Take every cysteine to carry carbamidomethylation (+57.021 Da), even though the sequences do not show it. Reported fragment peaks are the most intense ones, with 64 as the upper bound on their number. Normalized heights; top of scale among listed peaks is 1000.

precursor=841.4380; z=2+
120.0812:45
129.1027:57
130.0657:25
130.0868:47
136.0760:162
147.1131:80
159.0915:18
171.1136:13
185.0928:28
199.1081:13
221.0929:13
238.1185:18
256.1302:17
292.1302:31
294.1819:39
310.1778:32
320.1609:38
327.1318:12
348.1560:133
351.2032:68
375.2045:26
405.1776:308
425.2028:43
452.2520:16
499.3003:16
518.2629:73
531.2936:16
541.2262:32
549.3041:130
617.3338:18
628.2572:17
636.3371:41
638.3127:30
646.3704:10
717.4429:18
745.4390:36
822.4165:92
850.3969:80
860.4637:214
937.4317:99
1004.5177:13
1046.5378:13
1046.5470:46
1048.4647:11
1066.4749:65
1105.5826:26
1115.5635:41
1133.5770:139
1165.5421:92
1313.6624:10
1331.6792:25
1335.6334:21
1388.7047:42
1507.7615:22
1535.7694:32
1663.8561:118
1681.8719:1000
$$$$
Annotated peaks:
147.1131: y1
294.1819: y2
351.2032: y3
452.2520: y4
549.3041: y5
636.3371: y6
822.4165: y7
499.3003: b4
646.3704: b5
745.4390: b6
860.4637: b7
1046.5378: b8
1133.5770: b9
1331.6792: b11
1388.7047: b12
1535.7694: b13
129.1027: y1-H2O
130.0868: y1-NH3
531.2936: y5-H2O
1507.7615: y13-H2O
1115.5635: b9-H2O
1313.6624: b11-H2O
717.4429: a6
1105.5826: a9
1681.8719: parent
238.1185: PTG-H2O internal
256.1302: PTG internal
375.2045: QFV internal
120.0812: imm F
159.0915: imm W
Leading candidate: RTIQFVDWSPTGFK, probability 99%
Molecular formula: C79H116N20O21
Explained intensity: 60%
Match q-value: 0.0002
Species: Trypanosoma brucei

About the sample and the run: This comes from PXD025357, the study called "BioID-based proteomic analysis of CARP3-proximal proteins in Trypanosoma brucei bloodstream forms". Organism of origin: Trypanosoma brucei. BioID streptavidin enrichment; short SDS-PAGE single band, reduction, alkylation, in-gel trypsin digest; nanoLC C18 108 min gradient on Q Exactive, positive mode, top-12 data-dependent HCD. Proteolysis was carried out with trypsin. Note that the instrument was Q Exactive. These are deconvoluted peaks, so an ion of higher charge, the precursor included, can appear at its 1+ m/z.